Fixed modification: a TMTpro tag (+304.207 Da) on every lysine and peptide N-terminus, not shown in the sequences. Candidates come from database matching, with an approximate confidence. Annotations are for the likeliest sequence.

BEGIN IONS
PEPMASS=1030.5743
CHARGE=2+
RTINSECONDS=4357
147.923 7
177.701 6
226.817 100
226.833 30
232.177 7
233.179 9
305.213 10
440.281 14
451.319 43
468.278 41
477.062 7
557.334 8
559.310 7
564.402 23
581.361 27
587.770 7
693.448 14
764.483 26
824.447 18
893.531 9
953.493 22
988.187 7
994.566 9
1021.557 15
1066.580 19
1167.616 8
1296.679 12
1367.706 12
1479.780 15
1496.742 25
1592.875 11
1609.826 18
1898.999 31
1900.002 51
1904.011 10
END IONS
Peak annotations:
451.319	y1
468.278	b1
581.361	b2
764.483	y4
1496.742	b11
564.402	y2
953.493	b6
1066.580	b7
1609.826	b12
824.447	b5
1021.557	prec-18^2+
1479.780	y11
693.448	y3
440.281	a1
1296.679	b9
1367.706	b10
1592.875	y12
305.213	intact tag
994.566	y6
893.531	y5
1167.616	b8
Candidate sequences:
1) YLGGEELTEAEIK | 99%
PTMs: only the fixed ones | Molecular formula: C80[13C]14H152N16[15N]4O30 | Theoretical neutral mass: 2059.1334 Da | Share of listed intensity explained: 58% | Cleavages seen: 10 of 12 | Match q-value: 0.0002

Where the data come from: Protein cleavage by trypsin. Mass spectrometer used: Orbitrap Fusion Lumos.